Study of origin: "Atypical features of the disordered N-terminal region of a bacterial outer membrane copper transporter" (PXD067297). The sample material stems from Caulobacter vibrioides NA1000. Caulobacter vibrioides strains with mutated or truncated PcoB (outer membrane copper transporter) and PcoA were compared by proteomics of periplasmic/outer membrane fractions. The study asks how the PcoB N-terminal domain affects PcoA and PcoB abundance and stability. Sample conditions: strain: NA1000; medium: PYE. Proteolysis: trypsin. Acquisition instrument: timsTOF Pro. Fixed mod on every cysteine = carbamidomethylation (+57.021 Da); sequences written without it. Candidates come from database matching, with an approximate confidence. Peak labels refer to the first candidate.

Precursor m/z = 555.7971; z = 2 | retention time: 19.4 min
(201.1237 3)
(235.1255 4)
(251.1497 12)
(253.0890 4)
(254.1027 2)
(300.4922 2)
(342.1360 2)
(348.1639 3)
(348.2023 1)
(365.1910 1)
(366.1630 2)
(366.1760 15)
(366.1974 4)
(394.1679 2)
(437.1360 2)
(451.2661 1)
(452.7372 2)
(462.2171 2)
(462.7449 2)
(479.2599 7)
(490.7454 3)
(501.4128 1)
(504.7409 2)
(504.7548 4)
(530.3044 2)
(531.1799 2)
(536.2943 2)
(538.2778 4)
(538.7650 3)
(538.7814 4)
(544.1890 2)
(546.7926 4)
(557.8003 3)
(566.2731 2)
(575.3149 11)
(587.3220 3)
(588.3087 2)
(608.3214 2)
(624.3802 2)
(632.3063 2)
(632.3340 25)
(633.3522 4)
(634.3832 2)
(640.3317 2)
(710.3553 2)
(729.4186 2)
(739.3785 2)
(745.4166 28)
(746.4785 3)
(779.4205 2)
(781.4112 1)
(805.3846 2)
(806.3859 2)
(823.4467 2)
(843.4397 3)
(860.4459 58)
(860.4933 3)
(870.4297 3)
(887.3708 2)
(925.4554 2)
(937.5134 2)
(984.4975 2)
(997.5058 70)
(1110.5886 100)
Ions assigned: 201.1237 = int TV, 251.1497 = b2, 348.1639 = b3-H2O, 366.1760 = b3, 451.2661 = a4, 479.2599 = b4, 490.7454 = y9-NH3++, 546.7926 = parent-H2O++, 575.3149 = y5, 632.3340 = y6, 745.4166 = y7, 860.4459 = y8, 997.5058 = y9, 1110.5886 = parent
Call: LHDIGATVER (high)
PTMs: none; Theoretical neutral mass: 1109.5829 Da; Share of listed intensity explained: 75%; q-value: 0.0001; Species: Caulobacter vibrioides; Precursor neutral mass: 1109.580 Da; Residues whose order the peaks leave open: A6-R10